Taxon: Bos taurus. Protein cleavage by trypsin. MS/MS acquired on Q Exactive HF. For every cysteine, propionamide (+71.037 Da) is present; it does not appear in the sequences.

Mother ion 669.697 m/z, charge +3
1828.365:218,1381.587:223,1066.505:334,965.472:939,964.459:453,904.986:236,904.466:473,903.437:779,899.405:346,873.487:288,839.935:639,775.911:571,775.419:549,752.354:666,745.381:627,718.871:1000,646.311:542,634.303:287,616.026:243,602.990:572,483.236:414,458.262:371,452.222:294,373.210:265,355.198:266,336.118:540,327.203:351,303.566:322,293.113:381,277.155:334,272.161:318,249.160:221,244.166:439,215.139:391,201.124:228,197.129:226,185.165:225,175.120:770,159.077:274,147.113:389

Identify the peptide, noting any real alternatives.
LSKELGLETYKVNEVER - almost certain

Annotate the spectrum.
y1	175.12
b2	201.12
b4	458.26
y15^3	602.99
y5	646.31
y12^2	718.87
y6	745.38
y13^2	775.42
y14^2	839.94
y7	873.49